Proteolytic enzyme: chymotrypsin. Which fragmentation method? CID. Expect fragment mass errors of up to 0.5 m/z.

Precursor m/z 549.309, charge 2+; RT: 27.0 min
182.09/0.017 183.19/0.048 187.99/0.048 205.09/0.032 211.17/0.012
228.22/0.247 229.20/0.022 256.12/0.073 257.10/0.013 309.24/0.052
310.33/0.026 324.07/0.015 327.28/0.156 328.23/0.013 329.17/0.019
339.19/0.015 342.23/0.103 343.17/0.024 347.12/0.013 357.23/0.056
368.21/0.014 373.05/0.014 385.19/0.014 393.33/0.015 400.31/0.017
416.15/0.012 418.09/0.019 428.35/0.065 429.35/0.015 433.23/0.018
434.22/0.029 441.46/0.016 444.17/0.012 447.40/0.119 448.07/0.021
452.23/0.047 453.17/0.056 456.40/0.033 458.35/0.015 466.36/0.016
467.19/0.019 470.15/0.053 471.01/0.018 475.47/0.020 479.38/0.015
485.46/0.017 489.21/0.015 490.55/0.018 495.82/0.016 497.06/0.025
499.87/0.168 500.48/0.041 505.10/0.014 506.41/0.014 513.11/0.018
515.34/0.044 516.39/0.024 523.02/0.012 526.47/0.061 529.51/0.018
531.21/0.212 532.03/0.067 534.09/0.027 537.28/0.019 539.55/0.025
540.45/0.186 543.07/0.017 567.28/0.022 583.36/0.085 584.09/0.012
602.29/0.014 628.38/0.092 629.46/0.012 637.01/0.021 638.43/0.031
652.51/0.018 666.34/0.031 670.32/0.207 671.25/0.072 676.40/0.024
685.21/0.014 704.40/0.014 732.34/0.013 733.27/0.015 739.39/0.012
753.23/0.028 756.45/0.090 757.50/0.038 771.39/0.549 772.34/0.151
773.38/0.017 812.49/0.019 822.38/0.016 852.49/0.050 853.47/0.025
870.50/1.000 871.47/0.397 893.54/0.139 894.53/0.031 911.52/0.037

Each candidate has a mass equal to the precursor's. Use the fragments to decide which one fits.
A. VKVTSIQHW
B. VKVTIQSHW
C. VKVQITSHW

A, that is, VKVTSIQHW. Matched b and y ions by option: 16 for A, 13 for B and 11 for C.

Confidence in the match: high
Interpreted peaks: 205.09 (y1) | 342.23 (y2) | 470.15 (y3) | 583.36 (y4) | 670.32 (y5) | 771.39 (y6) | 870.50 (y7) | 499.87 (y8++) | 228.22 (b2) | 327.28 (b3) | 428.35 (b4) | 515.34 (b5) | 628.38 (b6) | 756.45 (b7) | 893.54 (b8) | 447.40 (b8++) | 452.23 (y3-H2O) | 453.17 (y3-NH3) | 852.49 (y7-H2O) | 309.24 (b3-H2O) | 540.45 (p-H2O++) | 429.35 (b4 13C) | 471.01 (y3 13C) | 629.46 (b6 13C) | 671.25 (y5 13C) | 757.50 (b7 13C) | 772.34 (y6 13C) | 871.47 (y7 13C) | 894.53 (b8 13C)